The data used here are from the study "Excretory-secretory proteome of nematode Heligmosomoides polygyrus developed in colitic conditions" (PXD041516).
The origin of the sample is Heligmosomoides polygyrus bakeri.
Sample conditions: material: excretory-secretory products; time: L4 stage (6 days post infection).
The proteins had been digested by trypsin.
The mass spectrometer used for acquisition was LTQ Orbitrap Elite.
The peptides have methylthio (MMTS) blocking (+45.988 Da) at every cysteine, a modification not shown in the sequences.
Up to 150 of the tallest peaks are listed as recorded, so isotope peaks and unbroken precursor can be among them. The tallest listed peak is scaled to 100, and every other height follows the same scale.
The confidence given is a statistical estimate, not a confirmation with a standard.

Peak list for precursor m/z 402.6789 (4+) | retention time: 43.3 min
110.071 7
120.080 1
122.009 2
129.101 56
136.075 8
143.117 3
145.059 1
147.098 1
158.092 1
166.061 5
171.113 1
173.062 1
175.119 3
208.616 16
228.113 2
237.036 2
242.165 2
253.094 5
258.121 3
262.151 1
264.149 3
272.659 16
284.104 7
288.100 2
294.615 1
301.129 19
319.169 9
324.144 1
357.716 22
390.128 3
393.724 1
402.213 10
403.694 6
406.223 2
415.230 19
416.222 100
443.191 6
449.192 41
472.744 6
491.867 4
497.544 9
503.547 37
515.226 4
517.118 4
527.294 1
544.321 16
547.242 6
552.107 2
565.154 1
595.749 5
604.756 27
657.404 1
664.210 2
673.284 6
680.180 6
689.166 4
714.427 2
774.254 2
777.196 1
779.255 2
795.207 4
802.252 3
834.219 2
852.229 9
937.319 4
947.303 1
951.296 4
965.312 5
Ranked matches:
#1 VYHDCDDGIKPGSR	very high
Modifications: only the fixed ones | Elemental formula: C66H102N20O23S2 | Explained intensity: 68% | Backbone bonds with an ion: 13 of 13 | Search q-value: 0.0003 | Order taken from the database: none
Peaks accounted for:
110.07 → immonium H
136.08 → immonium Y
143.12 → internal GI-CO
158.09 → y1-NH3
171.11 → internal GI
175.12 → y1
208.62 → y4++
253.09 → internal HD
262.15 → y2
264.15 → y5-NH3++
301.13 → internal YH
319.17 → y3
357.72 → y7++
390.13 → b6++
406.22 → y8-H2O++
415.23 → y8++
416.22 → y4
449.19 → y12+++
472.74 → y9++
503.55 → y13+++
515.23 → b4
517.12 → internal HDCD
527.29 → y5-NH3
544.32 → y5
547.24 → y10++
565.15 → internal YHDC
595.75 → y11-H2O++
604.76 → y11++
657.40 → y6
673.28 → y12++
714.43 → y7
779.26 → b6
951.30 → b8